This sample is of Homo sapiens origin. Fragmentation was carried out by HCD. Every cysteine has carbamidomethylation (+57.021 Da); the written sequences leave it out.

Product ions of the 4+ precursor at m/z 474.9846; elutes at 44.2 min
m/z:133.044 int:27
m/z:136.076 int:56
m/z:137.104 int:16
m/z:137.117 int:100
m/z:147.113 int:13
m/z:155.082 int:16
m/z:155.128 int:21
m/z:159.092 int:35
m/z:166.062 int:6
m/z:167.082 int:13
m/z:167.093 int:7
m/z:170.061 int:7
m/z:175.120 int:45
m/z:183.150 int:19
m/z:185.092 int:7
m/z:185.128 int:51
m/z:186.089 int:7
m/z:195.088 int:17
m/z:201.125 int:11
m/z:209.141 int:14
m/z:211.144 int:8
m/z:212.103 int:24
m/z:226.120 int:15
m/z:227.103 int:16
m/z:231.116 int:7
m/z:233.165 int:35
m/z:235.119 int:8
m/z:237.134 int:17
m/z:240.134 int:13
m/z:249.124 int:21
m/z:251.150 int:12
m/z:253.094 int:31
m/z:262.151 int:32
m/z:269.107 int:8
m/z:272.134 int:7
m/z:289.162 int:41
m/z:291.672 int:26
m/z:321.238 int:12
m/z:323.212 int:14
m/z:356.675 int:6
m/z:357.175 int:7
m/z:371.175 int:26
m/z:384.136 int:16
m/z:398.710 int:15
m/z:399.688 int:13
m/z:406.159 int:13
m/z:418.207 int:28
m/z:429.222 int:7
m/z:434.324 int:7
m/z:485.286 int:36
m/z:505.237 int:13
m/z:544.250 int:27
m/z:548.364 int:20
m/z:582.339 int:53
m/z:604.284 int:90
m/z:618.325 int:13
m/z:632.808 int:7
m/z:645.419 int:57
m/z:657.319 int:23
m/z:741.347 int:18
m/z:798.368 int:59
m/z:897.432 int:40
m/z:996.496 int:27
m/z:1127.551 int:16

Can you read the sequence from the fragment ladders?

Precursor m/z 474.9846, charge 4+, neutral mass 1895.909 Da.

For the y series, read from the C-terminus and start from water plus a proton (19.018):
y1 175.120: +156.102 = R
y2 289.162: +114.042 = N
y3 418.207: +129.045 = E
y4 604.284: +186.077 = W
y5 741.347: +137.063 = H
y6 798.368: +57.021 = G
y7 897.432: +99.064 = V
y8 996.496: +99.064 = V
y9 1127.551: +131.055 = M
Intact peptide (MH+) less the final y ion: 769.37 = a gap that this step does not resolve

Putting the steps together: (769.37 Da)MVVGHWENR. This is not a full sequence.

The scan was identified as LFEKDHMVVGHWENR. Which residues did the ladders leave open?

- LFEKDH: calculated 769.376, observed 769.37
Its calculated mass is 1895.910 Da, and the precursor gives 1895.909.

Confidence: 99%
Ion assignments: imm. W (159.092), y_1 (175.120), a_2 (233.165), y_2-NH3 (272.134), y_2 (289.162), y_5++ (371.175), DHM internal (384.136), y_6++ (399.688), y_3 (418.207), y_4 (604.284), y_10++ (632.808), y_5 (741.347), y_6 (798.368), y_7 (897.432), y_8 (996.496), y_9 (1127.551)